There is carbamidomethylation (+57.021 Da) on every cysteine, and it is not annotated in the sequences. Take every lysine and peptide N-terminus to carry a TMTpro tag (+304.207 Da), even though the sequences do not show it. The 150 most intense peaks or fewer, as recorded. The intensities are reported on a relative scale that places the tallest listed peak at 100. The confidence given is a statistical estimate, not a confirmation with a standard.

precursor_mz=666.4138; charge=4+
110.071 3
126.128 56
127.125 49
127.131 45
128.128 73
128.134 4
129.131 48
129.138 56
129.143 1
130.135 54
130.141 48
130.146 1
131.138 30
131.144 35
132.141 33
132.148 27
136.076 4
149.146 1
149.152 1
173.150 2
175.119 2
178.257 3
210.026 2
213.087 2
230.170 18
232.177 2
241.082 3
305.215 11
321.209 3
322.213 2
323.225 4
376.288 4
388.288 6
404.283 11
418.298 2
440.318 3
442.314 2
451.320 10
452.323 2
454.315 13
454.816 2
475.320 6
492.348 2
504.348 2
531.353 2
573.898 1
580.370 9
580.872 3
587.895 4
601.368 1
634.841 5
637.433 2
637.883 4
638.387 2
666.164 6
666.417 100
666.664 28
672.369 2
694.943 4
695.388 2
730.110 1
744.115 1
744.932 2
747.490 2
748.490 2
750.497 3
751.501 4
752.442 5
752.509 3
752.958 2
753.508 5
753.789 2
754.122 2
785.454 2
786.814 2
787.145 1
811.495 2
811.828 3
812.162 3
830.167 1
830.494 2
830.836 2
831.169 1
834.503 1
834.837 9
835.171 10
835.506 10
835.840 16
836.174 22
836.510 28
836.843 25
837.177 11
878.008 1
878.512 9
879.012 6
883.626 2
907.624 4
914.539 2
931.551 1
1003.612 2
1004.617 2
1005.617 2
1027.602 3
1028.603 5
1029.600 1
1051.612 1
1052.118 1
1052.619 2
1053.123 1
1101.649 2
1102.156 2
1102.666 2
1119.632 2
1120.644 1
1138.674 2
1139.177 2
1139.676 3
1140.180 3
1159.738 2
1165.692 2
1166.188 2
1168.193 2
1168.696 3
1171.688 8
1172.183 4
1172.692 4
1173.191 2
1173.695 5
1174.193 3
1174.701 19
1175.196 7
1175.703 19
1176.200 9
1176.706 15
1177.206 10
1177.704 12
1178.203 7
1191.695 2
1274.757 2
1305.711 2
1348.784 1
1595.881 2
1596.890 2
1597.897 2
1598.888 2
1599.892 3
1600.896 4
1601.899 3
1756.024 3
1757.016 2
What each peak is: 666.417: parent(4+), 128.128: tag reporter, 126.128: tag reporter, 129.138: tag reporter, 130.135: tag reporter, 127.125: tag reporter, 130.141: tag reporter, 129.131: tag reporter, 127.131: tag reporter, 131.144: tag reporter, 132.141: tag reporter, 131.138: tag reporter, 666.664: parent(4+) isotope, 132.148: tag reporter, 454.315: b3(2+), 305.215: tag ion, 404.283: b1, 451.320: y1, 878.512: y10(2+), 580.370: y4(2+), 475.320: b2, 879.012: y10(2+) isotope, 128.134: tag reporter, 637.883: y5(2+), 694.943: b8(2+), 907.624: b3, 587.895: b6(2+), 376.288: a1, 1756.024: y10, 580.872: y4(2+) isotope, 531.353: b5(2+), 454.816: b3(2+) isotope, 744.932: y7(2+), 753.789: y12(3+), 637.433: b7(2+), 638.387: y5(2+) isotope, 1274.757: y5, 1159.738: y4, 442.314: y2(2+), 1757.016: y10 isotope, 452.323: y1 isotope, 754.122: y12(3+) isotope, 883.626: y2, 130.146: tag reporter, 730.110: y11(3+), 129.143: tag reporter
Proposed peptide: VAKPGLVDDFEKK
Confidence in the match: 0.99
Error: +1.8 ppm; Cleavages seen: 10 of 12; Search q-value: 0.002; Protein: ATP synthase peripheral stalk subunit d, mitochondrial (Atp5pd, Q9DCX2); Neutral mass: 2661.626 Da; Peptide ends: one end was not made by the enzyme; Residues whose order the peaks leave open: P4-G5, F10-E11

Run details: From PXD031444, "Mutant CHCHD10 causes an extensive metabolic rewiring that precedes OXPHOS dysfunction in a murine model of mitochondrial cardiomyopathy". The biological source of the sample is Mus musculus. Recorded for this sample: material: heart. Proteins were subjected to digestion with trypsin. Instrument: Orbitrap Fusion Lumos, HCD.